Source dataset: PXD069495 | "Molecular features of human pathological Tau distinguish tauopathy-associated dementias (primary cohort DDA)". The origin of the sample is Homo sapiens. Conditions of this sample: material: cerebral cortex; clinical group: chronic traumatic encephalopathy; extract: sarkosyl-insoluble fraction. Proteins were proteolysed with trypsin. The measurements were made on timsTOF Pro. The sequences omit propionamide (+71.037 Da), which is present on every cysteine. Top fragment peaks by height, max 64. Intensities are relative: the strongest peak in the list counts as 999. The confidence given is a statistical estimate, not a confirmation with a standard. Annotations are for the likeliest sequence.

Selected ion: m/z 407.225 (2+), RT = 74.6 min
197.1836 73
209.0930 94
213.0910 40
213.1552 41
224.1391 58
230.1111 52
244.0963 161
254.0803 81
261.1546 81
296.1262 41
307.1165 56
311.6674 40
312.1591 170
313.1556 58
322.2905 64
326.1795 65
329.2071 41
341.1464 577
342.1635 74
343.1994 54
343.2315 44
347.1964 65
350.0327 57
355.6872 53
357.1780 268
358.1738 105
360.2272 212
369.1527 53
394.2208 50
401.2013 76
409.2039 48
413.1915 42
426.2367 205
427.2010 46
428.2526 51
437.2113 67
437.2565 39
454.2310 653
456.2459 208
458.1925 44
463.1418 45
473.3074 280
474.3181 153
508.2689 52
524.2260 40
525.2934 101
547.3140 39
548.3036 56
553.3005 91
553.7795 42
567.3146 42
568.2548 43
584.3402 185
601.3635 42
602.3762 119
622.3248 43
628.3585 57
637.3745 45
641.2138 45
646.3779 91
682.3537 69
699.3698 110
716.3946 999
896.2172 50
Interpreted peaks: 716.39 -> y6, 454.23 -> b4, 341.15 -> b3, 473.31 -> y4, 357.18 -> int DQL, 360.23 -> y3, 456.25 -> int DQLV, 426.24 -> a4, 584.34 -> y5-NH3, 699.37 -> y6-NH3, 553.30 -> b5, 261.15 -> y2, 437.21 -> b4-NH3, 313.16 -> a3, 343.20 -> y3-NH3, 601.36 -> y5, 213.09 -> b2
Top candidate: PDQLVNK, 98%
Chemical formula: C35H60N10O12 | Monoisotopic mass: 812.4392 Da | Explained intensity: 58% | Residues the ladder does not order: N6-K7